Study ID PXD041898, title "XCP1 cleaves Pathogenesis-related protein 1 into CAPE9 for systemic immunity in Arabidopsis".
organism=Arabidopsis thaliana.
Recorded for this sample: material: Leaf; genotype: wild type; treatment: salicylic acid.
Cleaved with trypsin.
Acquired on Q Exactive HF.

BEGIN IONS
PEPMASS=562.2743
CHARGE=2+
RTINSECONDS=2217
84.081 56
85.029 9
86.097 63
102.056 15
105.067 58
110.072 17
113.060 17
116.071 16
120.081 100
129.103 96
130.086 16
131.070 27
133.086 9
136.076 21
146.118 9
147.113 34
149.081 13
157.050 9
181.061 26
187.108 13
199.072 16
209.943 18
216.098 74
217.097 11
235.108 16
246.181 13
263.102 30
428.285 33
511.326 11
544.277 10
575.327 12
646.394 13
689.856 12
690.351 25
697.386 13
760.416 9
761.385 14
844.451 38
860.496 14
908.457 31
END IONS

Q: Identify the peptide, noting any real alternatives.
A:
1. SQFADM(ox)PALK (confident, 99%)

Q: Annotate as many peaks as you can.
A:
m/z 84.081: imm K-NH3
m/z 86.097: imm L/I
m/z 120.081: imm F
m/z 129.103: y1-H2O+
m/z 130.086: y1-NH3+
m/z 147.113: y1+
m/z 199.072: b2-NH3+
m/z 216.098: b2+
m/z 428.285: y4+
m/z 511.326: y5-CH4SO+
m/z 575.327: y5+
m/z 690.351: y6+
m/z 697.386: y7-CH4SO+
m/z 761.385: y7+
m/z 908.457: y8+

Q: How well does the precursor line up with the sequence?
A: A theoretical m/z of 562.2762 puts the error at -3.5 ppm.